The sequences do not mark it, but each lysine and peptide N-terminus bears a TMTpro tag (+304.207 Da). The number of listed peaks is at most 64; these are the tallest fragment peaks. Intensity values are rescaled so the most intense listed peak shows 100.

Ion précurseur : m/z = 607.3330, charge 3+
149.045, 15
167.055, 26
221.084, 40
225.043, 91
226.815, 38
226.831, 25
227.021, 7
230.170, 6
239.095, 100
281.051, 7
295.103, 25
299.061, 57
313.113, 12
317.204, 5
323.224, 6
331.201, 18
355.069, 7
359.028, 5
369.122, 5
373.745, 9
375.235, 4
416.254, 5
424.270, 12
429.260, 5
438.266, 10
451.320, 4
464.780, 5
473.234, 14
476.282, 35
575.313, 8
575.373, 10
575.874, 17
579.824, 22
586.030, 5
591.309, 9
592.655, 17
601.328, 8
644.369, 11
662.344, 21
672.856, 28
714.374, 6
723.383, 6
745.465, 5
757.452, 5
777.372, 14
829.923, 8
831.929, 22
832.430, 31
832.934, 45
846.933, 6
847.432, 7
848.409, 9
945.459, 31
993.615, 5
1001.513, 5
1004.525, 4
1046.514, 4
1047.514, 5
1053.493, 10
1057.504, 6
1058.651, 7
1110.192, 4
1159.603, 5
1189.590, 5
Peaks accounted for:
y3 +VTR	375.235
y4 +T	476.282
y5 +D	591.309
y6 +A	662.344
y7 +N(+0.98)	777.372
y8 +A	848.409
y9 +P	945.459
y9^2	473.234
y10 +T	1046.514
y11 +I	1159.603
b3^2 +RAE	331.201
b5^2 +IT	438.266
b8^2 +PAN(+0.98)	579.824
b10^2 +AD	672.856
b11^2 +T	723.383
b3-NH3	644.369
b4-NH3	757.452
b5-H2O^2	429.260
b11-H2O^2	714.374
precursor-H2O^3	601.328
y10 iso1	1047.514
Match: RAEITPAN(+0.98)ADTVTR
Probability: 0.99
Mods: deamidation on N8
Calculated mass: 1818.9760 Da
Error: +0.6 ppm
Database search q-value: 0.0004
Observed mass: 1818.977 Da
Residues the ladder does not order: R1-E3, V12-R14

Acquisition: Enzyme: trypsin. What were the spectra measured on? Orbitrap Fusion Lumos.